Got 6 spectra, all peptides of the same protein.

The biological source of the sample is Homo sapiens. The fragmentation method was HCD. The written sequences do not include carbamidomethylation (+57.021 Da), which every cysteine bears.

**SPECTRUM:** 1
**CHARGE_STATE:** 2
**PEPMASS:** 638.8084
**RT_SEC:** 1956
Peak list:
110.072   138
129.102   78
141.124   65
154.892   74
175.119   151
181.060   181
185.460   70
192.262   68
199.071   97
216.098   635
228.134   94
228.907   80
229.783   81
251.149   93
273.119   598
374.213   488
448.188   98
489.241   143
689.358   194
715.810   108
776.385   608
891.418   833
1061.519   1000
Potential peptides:
  SQGLDSSLDGAAR (very high)
Fragment ions: 175.119 y1, 374.213 y4, 489.241 y5, 689.358 y7, 776.385 y8, 891.418 y9, 1061.519 y11, 216.098 b2, 273.119 b3, 199.071 b2-NH3

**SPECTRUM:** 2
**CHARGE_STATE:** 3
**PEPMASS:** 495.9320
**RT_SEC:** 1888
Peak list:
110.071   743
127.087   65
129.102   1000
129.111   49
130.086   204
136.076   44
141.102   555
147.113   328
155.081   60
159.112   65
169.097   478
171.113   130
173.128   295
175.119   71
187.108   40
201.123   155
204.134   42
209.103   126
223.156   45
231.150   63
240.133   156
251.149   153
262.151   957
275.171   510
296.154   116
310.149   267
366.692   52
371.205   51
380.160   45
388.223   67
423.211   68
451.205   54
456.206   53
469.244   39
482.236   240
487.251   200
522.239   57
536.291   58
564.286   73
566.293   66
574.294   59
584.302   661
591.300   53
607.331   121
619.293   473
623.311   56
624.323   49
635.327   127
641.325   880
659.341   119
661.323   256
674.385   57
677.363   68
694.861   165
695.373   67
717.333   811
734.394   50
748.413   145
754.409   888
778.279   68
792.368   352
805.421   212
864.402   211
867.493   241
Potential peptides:
  PAAGGQHLLGPPDGAK (very high)
Fragment ions: 147.113 y1, 275.171 y3, 487.251 y5, 584.302 y6, 641.325 y7, 754.409 y8, 867.493 y9, 659.341 y14++, 694.861 y15++, 169.097 b2, 240.133 b3, 482.236 b6, 619.293 b7, 310.149 b7++, 366.692 b8++, 129.102 y1-H2O, 130.086 y1-NH3, 201.123 y2-NH3, 469.244 y5-H2O, 566.293 y6-H2O, 623.311 y7-H2O, 141.102 a2, 591.300 a7, 127.087 int GP-CO, 155.081 int GP, 171.113 int LG, 223.156 int HL-CO, 251.149 int HL, 110.071 H immonium

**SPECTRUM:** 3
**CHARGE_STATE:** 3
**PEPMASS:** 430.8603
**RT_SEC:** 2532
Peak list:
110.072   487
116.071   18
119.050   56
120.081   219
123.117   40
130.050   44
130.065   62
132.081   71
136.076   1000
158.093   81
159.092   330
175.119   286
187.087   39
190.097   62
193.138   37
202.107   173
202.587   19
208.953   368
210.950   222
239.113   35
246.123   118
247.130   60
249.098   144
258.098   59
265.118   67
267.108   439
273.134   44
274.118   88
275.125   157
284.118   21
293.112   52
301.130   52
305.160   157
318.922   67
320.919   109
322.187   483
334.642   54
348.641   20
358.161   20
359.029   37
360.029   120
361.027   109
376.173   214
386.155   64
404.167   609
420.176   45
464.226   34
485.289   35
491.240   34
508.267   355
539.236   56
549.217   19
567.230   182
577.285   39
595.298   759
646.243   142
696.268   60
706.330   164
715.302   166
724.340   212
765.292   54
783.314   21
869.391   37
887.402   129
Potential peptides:
  (+42.01)-SHHYESWFR (very high)
Fragment ions: 175.119 y1, 322.187 y2, 508.267 y3, 595.298 y4, 724.340 y5, 887.402 y6, 130.050 b1, 267.108 b2, 404.167 b3, 202.587 b3++, 567.230 b4, 284.118 b4++, 696.268 b5, 348.641 b5++, 158.093 y1-NH3, 305.160 y2-NH3, 491.240 y3-NH3, 246.123 y3-NH3++, 577.285 y4-H2O, 706.330 y5-H2O, 869.391 y6-H2O, 249.098 b2-H2O, 386.155 b3-H2O, 549.217 b4-H2O, 765.292 b6-H2O, 239.113 a2, 376.173 a3, 539.236 a4, 247.130 int HH-CO, 265.118 int YE-CO, 273.134 int HY-CO, 274.118 int SW, 275.125 int HH, 293.112 int YE, 301.130 int HY, 110.072 H immonium, 120.081 F immonium, 136.076 Y immonium, 159.092 W immonium

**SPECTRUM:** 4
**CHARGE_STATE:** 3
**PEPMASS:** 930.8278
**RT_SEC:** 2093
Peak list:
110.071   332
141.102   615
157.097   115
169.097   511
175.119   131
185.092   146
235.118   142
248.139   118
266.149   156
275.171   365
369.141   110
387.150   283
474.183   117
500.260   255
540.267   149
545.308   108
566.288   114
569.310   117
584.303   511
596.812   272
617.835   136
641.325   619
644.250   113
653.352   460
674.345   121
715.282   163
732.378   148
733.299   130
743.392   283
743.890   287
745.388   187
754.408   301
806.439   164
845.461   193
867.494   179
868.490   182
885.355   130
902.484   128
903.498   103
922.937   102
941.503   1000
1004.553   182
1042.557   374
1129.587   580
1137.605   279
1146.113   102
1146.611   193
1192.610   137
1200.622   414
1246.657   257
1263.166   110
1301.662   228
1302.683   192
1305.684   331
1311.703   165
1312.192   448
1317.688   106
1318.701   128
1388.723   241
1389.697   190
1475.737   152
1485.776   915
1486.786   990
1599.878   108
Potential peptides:
  APPPHPHAHHLLPAAGGQHLLGPPDGAK (very high)
Fragment ions: 275.171 y3, 584.303 y6, 641.325 y7, 754.408 y8, 867.494 y9, 1004.553 y10, 1246.657 y13, 1317.688 y14, 1388.723 y15, 1485.776 y16, 743.392 y16++, 1146.113 y23++, 1263.166 y25++, 1311.703 y26++, 169.097 b2, 266.149 b3, 500.260 b5, 540.267 b10++, 1192.610 b11, 596.812 b11++, 1305.684 b12, 653.352 b12++, 566.288 y6-H2O, 1137.605 y23-NH3++, 1302.683 y26-H2O++, 248.139 b3-H2O, 141.102 a2, 235.118 int PH, 110.071 H immonium, 743.890 y16++ isotope, 868.490 y9 isotope, 1146.611 y23++ isotope, 1318.701 y14 isotope, 1486.786 y16 isotope

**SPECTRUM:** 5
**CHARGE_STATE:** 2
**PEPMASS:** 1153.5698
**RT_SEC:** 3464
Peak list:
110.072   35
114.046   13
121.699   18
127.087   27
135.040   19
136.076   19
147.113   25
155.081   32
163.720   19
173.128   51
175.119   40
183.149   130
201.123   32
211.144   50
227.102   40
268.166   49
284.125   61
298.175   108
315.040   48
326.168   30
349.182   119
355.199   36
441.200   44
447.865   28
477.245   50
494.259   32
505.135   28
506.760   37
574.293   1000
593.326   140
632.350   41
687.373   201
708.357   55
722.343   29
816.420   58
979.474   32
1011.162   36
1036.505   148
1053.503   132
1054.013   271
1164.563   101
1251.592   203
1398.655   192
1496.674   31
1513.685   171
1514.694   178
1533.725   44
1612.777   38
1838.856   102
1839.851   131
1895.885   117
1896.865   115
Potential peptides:
  SLPLGPEVDFSQGYELPGASSR (very high)
Fragment ions: 175.119 y1, 349.182 y3, 477.245 y5, 574.293 y6, 687.373 y7, 816.420 y8, 979.474 y9, 1036.505 y10, 1164.563 y11, 1251.592 y12, 1398.655 y13, 1513.685 y14, 1612.777 y15, 1838.856 y17, 1895.885 y18, 1053.503 y20++, 201.123 b2, 298.175 b3, 1496.674 y14-NH3, 173.128 a2, 127.087 int GP-CO, 155.081 int GP, 183.149 int LP-CO, 211.144 int LP, 227.102 int PE, 268.166 int PLG, 284.125 int GPE, 326.168 int PEV, 441.200 int PEVD, 494.259 int PLGPE, 593.326 int PLGPEV, 136.076 Y immonium, 1054.013 y20++ isotope, 1514.694 y14 isotope, 1839.851 y17 isotope

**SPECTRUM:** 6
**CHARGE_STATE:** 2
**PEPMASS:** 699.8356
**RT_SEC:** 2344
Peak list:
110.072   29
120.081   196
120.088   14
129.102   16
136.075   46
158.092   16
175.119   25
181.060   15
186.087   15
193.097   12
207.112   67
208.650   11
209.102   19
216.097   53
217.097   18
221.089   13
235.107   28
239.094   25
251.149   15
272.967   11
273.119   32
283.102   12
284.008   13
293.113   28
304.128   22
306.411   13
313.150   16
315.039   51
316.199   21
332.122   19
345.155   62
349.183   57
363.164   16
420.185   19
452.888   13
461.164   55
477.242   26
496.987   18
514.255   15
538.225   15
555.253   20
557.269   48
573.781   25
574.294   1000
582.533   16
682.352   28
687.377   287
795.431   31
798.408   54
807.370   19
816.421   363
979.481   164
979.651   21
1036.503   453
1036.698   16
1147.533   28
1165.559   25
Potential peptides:
  FSQGYELPGASSR (very high)
Fragment ions: 175.119 y1, 349.183 y3, 477.242 y5, 574.294 y6, 687.377 y7, 816.421 y8, 979.481 y9, 1036.503 y10, 235.107 b2, 363.164 b3, 420.185 b4, 158.092 y1-NH3, 557.269 y6-NH3, 798.408 y8-H2O, 1147.533 y11-NH3, 573.781 y11-H2O++, 217.097 b2-H2O, 345.155 b3-H2O, 807.370 b7-H2O, 207.112 a2, 186.087 int QG, 216.097 int SQ, 273.119 int SQG, 293.113 int YE, 313.150 int PGAS, 120.081 F immonium, 136.075 Y immonium

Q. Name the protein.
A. Transcription factor Sp6 (SP6, Q3SY56).

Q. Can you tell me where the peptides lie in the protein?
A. SLPLGPEVDFSQGYELPGASSR (54-75), FSQGYELPGASSR (63-75), SHHYESWFR (101-109), APPPHPHAHHLLPAAGGQHLLGPPDGAK (163-190), PAAGGQHLLGPPDGAK (175-190), SQGLDSSLDGAAR (199-211).

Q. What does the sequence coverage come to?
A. They cover 72 of 376 residues (19%).